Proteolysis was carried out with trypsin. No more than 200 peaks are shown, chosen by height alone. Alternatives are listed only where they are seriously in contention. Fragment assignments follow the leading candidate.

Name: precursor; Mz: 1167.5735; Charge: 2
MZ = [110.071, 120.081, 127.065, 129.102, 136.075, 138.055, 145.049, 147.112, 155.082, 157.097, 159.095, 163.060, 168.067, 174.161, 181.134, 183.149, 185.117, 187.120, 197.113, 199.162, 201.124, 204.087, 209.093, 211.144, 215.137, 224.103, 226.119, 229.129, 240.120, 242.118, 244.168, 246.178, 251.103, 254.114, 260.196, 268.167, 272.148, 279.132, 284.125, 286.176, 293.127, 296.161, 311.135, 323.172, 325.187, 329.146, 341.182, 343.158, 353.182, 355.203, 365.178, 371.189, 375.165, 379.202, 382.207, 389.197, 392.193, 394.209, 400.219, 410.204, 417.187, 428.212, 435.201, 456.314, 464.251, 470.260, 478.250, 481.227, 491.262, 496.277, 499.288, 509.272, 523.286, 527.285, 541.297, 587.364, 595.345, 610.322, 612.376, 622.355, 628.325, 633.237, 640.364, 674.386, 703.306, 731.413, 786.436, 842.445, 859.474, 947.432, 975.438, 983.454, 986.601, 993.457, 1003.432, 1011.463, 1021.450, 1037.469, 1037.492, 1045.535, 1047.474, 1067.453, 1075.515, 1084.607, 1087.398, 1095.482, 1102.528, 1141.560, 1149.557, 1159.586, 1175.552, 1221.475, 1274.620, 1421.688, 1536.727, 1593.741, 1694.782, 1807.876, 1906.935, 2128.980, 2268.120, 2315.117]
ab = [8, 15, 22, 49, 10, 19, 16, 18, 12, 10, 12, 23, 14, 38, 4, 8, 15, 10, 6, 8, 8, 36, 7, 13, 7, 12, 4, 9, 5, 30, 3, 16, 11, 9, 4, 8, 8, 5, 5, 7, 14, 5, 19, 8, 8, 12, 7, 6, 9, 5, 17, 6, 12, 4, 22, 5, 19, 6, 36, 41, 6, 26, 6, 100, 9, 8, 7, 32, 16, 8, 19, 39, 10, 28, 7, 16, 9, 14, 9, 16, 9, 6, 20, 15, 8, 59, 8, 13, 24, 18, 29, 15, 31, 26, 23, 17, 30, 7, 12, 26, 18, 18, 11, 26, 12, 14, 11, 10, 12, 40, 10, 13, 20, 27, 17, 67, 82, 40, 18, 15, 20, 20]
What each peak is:
  120.081 immonium F
  129.102 y(1)-H2O
  147.112 y(1)
  155.082 b(2)
  183.149 int. PL-CO
  211.144 int. PL
  215.137 int. IT
  224.103 b(3)-H2O
  242.118 b(3)
  246.178 y(2)
  268.167 int. SVV-H2O
  286.176 int. SVV
  311.135 b(4)-H2O
  329.146 b(4)
  371.189 int. PSSV
  400.219 a(5)
  410.204 b(5)-H2O
  428.212 b(5)
  456.314 y(4)
  470.260 int. PSSVV
  499.288 a(6)
  509.272 b(6)-H2O
  527.285 b(6)
  587.364 y(5)
  612.376 a(7)
  622.355 b(7)-H2O
  640.364 b(7)
  674.386 y(6)
  731.413 y(7)
  842.445 y(8)-NH3
  859.474 y(8)
  1045.535 y(9)
  1141.560 y(10)-H2O
  1159.586 y(10)
  1175.552 b(12)
  1274.620 y(11)
  1421.688 y(12)
  1536.727 y(13)
  1593.741 y(14)
  1694.782 y(15)
  1807.876 y(16)
  1906.935 y(17)
Top hit: GPSSVVITGDFDNWQGSMPLVK (confidence 99%)
Theoretical neutral mass: 2333.1362 Da
Intensity explained: 51%
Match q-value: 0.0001